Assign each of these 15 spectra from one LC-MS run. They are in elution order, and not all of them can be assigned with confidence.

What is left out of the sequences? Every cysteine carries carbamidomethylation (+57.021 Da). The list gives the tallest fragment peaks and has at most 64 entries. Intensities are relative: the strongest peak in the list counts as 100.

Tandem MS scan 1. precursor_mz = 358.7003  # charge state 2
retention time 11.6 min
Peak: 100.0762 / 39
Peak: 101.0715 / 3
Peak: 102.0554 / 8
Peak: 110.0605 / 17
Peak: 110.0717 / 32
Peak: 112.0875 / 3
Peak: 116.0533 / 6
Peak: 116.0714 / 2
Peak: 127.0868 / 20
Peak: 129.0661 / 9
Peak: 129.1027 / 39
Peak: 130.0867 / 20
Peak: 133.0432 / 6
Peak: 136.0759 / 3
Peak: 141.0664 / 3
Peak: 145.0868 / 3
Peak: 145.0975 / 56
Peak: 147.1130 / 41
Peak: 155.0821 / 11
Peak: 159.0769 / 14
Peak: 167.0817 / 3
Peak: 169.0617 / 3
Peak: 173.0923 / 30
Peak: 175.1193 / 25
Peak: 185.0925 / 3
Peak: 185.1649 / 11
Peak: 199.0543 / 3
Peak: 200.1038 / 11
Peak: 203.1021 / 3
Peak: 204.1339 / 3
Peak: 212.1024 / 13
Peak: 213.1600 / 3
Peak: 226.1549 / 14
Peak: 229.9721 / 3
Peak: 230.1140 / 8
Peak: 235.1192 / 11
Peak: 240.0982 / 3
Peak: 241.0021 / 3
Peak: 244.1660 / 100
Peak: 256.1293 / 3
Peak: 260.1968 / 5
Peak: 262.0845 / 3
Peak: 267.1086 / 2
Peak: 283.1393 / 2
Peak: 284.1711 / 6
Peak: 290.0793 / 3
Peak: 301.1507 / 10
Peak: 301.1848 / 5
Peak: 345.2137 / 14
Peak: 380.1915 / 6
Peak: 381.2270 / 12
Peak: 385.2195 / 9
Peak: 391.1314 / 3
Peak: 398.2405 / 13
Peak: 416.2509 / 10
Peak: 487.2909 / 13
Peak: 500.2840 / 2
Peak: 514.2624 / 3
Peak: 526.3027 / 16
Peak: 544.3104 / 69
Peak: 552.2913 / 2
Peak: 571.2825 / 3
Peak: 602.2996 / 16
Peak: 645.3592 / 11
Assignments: no assignments
Best match: not identified

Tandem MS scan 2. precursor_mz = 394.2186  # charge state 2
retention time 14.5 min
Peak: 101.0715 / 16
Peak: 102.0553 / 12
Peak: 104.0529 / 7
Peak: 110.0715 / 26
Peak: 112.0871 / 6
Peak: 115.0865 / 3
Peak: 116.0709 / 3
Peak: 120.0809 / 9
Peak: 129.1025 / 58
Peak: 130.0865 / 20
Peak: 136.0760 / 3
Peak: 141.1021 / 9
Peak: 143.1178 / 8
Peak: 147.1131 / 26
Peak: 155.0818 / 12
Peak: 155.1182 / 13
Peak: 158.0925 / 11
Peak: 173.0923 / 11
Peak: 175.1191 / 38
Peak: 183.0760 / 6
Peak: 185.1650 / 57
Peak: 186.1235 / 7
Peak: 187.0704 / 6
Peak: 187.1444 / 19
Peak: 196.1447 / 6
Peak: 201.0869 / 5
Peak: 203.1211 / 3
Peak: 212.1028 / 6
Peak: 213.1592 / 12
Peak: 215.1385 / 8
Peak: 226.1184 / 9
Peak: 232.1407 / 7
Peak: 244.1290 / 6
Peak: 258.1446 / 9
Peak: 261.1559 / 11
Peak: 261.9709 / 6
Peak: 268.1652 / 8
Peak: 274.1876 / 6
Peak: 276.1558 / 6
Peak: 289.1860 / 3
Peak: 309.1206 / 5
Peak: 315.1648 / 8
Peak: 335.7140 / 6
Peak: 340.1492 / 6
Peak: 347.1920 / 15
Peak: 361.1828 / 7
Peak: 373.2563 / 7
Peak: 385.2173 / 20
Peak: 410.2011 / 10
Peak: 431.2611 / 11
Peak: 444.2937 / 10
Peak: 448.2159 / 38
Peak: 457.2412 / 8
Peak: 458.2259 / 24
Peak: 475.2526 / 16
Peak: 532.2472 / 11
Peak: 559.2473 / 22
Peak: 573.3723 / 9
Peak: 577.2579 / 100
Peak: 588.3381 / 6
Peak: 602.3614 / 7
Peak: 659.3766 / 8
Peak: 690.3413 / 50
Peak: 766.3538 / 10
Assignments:
* 147.1131 = y1 +K
* 261.1559 = y2 +N
* 431.2611 = y4 +AV
* 659.3766 = y6 +EV
* 129.1025 = y1-H2O
* 130.0865 = y1-NH3
* 244.1290 = y2-NH3
* 340.1492 = b3-NH3
* 410.2011 = b4-H2O
* 101.0715 = a1
* 385.2173 = precursor-H2O++
* 102.0553 = imm. E
Best match: QEVAVNK [likely, 75%]

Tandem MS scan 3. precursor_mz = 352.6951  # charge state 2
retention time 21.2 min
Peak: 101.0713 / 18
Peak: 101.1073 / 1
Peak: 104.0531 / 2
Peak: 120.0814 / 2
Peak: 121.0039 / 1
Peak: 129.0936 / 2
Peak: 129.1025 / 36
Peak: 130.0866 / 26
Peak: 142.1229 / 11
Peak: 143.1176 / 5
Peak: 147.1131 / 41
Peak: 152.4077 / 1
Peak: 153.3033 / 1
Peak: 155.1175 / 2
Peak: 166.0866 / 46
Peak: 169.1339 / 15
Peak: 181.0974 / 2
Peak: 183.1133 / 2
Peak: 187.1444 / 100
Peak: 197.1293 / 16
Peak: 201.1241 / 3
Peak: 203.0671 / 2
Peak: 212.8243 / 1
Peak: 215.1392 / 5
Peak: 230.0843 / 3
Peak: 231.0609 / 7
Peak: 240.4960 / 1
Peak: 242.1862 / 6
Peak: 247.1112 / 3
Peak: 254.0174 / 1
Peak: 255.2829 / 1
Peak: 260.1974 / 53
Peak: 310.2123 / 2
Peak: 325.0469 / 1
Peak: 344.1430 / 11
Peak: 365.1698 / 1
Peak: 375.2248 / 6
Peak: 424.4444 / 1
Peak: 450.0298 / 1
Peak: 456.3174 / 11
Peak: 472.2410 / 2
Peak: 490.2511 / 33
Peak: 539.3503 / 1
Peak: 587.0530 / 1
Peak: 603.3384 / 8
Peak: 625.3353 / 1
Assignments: no assignments
Best match: not identified

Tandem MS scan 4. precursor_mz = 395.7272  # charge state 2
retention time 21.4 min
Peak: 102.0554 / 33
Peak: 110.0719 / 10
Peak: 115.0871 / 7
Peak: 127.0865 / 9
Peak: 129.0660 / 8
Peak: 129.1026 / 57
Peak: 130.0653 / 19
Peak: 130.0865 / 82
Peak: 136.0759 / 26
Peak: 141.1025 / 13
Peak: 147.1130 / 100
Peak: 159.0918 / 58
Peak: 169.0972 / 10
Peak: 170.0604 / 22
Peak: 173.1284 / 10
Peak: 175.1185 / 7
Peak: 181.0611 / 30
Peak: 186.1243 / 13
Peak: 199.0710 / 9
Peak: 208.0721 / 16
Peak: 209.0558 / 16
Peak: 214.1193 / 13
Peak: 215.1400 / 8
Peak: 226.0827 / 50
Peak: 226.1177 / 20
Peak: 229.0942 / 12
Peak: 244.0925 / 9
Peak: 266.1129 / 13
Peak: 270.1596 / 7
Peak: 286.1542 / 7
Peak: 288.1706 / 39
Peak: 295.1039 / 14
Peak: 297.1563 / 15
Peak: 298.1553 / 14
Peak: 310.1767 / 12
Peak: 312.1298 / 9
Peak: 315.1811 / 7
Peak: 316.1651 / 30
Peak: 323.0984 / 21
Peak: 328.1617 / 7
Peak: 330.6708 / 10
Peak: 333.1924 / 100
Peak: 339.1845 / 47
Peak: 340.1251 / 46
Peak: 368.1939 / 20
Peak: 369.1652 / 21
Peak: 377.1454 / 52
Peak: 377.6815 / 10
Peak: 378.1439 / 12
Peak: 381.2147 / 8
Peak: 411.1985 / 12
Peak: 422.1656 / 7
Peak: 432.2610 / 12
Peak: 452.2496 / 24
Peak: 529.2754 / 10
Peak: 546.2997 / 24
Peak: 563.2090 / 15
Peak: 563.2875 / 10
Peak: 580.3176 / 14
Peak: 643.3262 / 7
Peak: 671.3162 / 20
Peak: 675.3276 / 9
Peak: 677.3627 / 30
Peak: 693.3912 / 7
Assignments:
* 147.1130 = y1 +K
* 310.1767 = y2 +Y
* 381.2147 = y3 +A
* 452.2496 = y4 +A
* 677.3627 = y6 +PQ
* 339.1845 = y6++
* 129.1026 = y1-H2O
* 130.0865 = y1-NH3
* 563.2875 = y5-NH3
* 330.6708 = y6-NH3++
* 297.1563 = internal-PQA
* 368.1939 = internal-PQAA
* 136.0759 = imm. Y
Best match: LPQAAYK [probable, 95%]
Share of listed intensity explained: 32%

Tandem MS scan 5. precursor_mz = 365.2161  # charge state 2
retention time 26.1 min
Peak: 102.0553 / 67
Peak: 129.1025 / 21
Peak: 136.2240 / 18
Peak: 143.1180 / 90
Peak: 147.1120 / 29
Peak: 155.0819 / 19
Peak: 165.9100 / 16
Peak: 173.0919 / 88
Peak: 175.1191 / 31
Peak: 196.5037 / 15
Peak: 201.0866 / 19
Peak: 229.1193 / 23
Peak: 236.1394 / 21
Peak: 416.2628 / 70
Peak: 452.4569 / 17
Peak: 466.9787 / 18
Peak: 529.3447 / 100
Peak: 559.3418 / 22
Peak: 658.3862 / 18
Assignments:
* 175.1191 = y1 +R
* 416.2628 = y4 +IAG
* 529.3447 = y5 +I
* 658.3862 = y6 +E
* 201.0866 = b2 +AE
* 173.0919 = a2
* 102.0553 = imm. E
Best match: AEIIAGR [likely, 80%]

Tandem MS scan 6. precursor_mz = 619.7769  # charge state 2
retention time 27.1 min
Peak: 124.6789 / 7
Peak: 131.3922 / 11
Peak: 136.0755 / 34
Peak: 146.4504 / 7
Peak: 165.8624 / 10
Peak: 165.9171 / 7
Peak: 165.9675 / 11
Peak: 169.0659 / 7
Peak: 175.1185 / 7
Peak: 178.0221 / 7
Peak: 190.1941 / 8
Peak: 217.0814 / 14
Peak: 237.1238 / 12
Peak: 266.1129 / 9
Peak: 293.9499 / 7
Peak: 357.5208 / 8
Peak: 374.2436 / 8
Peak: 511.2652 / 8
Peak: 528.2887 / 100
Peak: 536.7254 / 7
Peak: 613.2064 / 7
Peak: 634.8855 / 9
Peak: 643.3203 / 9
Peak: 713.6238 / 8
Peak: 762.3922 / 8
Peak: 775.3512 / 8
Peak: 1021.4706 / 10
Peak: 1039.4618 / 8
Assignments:
* 175.1185 = y1 +R
* 528.2887 = y4 +PQQ
* 643.3203 = y5 +D
* 511.2652 = y4-NH3
* 136.0755 = imm. Y
Best match: EATYMDPQQR [likely, 75%]

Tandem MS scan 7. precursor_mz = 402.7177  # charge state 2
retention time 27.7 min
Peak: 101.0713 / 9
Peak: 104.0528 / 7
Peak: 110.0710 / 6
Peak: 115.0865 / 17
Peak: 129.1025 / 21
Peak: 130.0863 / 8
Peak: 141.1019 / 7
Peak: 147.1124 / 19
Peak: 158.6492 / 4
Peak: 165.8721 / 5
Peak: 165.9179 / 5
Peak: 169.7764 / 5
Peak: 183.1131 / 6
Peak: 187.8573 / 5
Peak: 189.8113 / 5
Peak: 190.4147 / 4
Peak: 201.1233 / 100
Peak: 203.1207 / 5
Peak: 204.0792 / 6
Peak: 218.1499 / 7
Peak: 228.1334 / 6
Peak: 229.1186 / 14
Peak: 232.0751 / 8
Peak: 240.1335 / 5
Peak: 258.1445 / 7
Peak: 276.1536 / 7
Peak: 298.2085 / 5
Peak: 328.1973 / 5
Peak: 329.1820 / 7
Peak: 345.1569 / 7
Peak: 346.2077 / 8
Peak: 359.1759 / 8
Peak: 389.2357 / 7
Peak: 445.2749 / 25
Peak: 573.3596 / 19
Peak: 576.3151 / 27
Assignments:
* 147.1124 = y1 +K
* 218.1499 = y2 +A
* 346.2077 = y3 +Q
* 445.2749 = y4 +V
* 576.3151 = y5 +M
* 229.1186 = b2 +DL
* 129.1025 = y1-H2O
* 130.0863 = y1-NH3
* 328.1973 = y3-H2O
* 329.1820 = y3-NH3
* 201.1233 = a2
* 228.1334 = internal-VQ
* 359.1759 = internal-MVQ
* 101.0713 = imm. Q
* 104.0528 = imm. M
Best match: DLMVQAK [probable, 95%]
Share of listed intensity explained: 65%

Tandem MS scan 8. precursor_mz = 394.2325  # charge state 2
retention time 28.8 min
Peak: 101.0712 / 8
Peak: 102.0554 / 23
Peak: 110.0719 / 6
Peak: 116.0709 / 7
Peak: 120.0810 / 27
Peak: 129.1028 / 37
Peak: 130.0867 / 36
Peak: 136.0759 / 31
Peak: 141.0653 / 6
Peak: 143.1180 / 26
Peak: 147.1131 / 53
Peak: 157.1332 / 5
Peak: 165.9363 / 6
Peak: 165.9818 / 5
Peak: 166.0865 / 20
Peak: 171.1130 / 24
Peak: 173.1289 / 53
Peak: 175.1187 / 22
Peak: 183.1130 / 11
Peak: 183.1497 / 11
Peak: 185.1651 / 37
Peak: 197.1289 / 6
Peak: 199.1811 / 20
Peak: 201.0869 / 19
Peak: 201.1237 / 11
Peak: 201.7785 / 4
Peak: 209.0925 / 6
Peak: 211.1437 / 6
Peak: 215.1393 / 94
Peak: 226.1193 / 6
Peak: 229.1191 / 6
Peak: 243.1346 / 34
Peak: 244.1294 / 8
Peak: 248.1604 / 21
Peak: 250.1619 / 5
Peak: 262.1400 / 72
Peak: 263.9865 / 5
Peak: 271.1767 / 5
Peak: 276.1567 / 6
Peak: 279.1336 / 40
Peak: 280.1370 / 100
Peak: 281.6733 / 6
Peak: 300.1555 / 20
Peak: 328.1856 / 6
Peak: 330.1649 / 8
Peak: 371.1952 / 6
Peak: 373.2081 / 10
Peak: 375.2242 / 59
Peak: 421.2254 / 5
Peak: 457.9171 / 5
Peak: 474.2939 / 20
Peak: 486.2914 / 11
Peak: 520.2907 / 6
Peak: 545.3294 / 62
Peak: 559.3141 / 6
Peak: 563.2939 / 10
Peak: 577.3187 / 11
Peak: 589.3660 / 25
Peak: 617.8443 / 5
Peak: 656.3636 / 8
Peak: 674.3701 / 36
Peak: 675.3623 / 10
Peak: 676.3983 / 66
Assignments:
* 147.1131 = y1 +K
* 262.1400 = y2 +D
* 375.2242 = y3 +L
* 474.2939 = y4 +V
* 545.3294 = y5 +A
* 674.3701 = y6 +E
* 243.1346 = b2 +LE
* 129.1028 = y1-H2O
* 130.0867 = y1-NH3
* 244.1294 = y2-H2O
* 656.3636 = y6-H2O
* 215.1393 = a2
* 300.1555 = internal-EAV
* 328.1856 = internal-VLD
* 102.0554 = imm. E
Best match: LEAVLDK [confident, 98%]
Share of listed intensity explained: 43%
Source protein: Glycerol-3-phosphate dehydrogenase [NAD(P)+] (gpsA, A0AAP4DGL9)
Location: 270-276
Species: Bacillus amyloliquefaciens

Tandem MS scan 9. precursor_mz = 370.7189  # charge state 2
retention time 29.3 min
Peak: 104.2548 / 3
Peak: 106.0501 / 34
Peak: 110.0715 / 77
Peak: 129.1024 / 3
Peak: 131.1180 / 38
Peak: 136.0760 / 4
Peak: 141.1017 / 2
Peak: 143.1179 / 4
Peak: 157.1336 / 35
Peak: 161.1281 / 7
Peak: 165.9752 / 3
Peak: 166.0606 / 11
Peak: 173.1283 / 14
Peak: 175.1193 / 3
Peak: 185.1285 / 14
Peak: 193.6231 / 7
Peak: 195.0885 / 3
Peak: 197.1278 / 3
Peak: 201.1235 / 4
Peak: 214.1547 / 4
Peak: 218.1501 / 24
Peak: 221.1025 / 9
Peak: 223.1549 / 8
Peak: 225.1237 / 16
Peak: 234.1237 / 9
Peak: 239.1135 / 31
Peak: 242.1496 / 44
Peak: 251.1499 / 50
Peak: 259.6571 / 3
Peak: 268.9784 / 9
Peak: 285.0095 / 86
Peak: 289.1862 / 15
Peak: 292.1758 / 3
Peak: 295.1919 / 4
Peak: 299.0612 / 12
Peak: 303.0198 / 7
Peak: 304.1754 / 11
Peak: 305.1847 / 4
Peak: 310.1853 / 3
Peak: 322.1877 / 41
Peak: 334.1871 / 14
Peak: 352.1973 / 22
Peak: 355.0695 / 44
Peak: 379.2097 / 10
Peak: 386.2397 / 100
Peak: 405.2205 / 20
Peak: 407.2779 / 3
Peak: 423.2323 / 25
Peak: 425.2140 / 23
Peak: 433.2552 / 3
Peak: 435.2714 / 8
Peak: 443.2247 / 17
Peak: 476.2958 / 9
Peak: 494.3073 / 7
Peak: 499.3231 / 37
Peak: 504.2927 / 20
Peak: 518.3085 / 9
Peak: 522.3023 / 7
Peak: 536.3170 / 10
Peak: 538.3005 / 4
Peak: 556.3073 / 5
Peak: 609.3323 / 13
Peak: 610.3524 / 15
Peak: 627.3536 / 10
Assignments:
* 106.0501 = y1 +S
* 443.2247 = y4 +HTV
* 556.3073 = y5 +L
* 627.3536 = y6 +A
* 185.1285 = b2 +LA
* 435.2714 = b4 +LH
* 536.3170 = b5 +T
* 425.2140 = y4-H2O
* 538.3005 = y5-H2O
* 609.3323 = y6-H2O
* 518.3085 = b5-H2O
* 259.6571 = b5-H2O++
* 157.1336 = a2
* 407.2779 = a4
* 322.1877 = internal-ALH
* 334.1871 = internal-LHT-H2O
* 352.1973 = internal-LHT
* 423.2323 = internal-ALHT
* 110.0715 = imm. H
Best match: LALHTVS [probable, 90%]
Share of listed intensity explained: 33%
Source protein: Purine nucleoside phosphorylase DeoD-type (deoD, A0A9Q3LEX1)
Location: 226-232
Species: Bacillus amyloliquefaciens

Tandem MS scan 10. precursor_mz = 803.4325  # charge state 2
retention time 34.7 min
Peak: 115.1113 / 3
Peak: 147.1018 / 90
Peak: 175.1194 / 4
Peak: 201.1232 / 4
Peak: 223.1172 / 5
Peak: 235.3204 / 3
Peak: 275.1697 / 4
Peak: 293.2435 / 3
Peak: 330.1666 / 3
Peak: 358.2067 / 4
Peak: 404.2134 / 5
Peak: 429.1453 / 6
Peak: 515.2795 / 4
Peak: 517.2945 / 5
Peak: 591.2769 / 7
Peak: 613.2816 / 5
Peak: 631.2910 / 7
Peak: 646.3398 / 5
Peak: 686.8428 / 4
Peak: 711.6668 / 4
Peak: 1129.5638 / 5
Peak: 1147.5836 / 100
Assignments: no assignments
Best match: unknown

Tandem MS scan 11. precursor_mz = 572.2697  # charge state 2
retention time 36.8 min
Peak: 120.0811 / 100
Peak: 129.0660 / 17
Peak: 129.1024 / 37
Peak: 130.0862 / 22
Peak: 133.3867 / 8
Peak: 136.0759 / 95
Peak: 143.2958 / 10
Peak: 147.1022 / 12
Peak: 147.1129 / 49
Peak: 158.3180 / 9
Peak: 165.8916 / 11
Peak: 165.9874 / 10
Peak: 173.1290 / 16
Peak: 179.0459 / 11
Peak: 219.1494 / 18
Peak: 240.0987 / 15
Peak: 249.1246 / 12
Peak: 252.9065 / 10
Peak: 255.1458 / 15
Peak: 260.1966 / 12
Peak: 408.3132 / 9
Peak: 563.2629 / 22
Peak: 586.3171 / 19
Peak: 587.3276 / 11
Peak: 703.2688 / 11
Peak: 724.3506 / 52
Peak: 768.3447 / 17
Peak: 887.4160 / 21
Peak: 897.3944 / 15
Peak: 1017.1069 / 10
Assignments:
* 147.1129 = y1 +K
* 260.1966 = y2 +L
* 724.3506 = y6
* 887.4160 = y7 +Y
* 129.1024 = y1-H2O
* 130.0862 = y1-NH3
* 240.0987 = b2-NH3
* 703.2688 = b6-H2O
* 563.2629 = precursor-H2O++
* 136.0759 = imm. Y
Best match: QQYGEDYLK [probable, 90%]
Share of listed intensity explained: 50%
Source protein: Foldase protein PrsA (prsA, A0AAP7NCD6)
Location: 94-102
Species: Bacillus amyloliquefaciens

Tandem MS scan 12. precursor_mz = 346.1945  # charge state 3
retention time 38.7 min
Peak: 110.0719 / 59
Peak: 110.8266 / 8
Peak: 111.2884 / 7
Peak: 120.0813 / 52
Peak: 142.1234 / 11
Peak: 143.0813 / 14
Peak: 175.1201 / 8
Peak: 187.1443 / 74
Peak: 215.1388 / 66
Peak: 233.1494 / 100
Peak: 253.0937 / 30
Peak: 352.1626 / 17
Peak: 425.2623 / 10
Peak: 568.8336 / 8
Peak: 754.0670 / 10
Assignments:
* 175.1201 = y1 +R
* 425.2623 = y3 +HI
* 253.0937 = b2 +HD
* 352.1626 = b3 +V
* 110.0719 = imm. H
* 120.0813 = imm. F
Best match: HDVIFHIR [likely, 65%]

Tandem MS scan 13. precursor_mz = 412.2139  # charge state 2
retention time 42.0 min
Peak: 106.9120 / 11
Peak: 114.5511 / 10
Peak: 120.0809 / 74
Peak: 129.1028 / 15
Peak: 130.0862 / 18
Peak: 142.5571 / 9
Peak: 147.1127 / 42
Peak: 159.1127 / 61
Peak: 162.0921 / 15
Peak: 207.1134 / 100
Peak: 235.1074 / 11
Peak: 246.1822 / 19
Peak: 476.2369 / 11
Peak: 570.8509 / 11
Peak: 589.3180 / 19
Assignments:
* 147.1127 = y1 +K
* 246.1822 = y2 +V
* 476.2369 = y4 +DD
* 589.3180 = y5 +I
* 235.1074 = b2 +SF
* 129.1028 = y1-H2O
* 130.0862 = y1-NH3
* 207.1134 = a2
* 120.0809 = imm. F
Best match: SFIDDVK [probable, 85%]
Share of listed intensity explained: 73%

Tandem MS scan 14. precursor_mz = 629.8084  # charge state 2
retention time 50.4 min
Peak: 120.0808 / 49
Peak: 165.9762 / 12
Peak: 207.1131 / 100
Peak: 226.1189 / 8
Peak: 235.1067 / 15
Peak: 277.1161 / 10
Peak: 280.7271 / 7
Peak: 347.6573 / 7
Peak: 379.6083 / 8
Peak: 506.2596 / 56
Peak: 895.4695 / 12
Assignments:
* 506.2596 = y4
* 895.4695 = y7 +FNK
* 235.1067 = b2 +SF
* 207.1131 = a2
* 277.1161 = internal-FE
* 120.0808 = imm. F
Best match: SFEFNKPFDK [likely, 80%]

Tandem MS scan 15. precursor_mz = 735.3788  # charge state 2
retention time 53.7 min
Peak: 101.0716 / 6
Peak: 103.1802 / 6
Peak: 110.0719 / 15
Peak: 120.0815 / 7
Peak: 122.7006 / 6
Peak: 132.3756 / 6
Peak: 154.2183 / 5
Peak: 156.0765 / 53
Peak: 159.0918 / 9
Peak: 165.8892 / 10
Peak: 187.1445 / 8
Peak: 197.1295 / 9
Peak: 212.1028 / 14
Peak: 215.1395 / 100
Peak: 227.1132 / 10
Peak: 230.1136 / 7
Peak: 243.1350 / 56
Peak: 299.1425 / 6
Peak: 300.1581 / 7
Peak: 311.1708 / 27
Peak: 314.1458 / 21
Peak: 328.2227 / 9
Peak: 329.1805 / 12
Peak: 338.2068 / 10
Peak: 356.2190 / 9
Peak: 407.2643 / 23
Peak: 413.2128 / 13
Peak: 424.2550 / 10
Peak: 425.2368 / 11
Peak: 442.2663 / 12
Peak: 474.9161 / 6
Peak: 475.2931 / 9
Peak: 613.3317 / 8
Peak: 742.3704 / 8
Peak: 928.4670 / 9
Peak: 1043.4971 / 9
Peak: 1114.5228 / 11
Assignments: no assignments
Best match: not identified

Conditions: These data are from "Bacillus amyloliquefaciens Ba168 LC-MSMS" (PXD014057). Sample source (organism): Bacillus amyloliquefaciens. The sample: strain: Ba168 (CGMCC 6462); material: culture supernatant proteins; medium: inorganic nitrogen medium (glucose, ammonium sulfate); time: 72 h; extract: ammonium sulfate precipitate, tryptic digest. Proteolytic enzyme: trypsin. Which instrument? Q Exactive.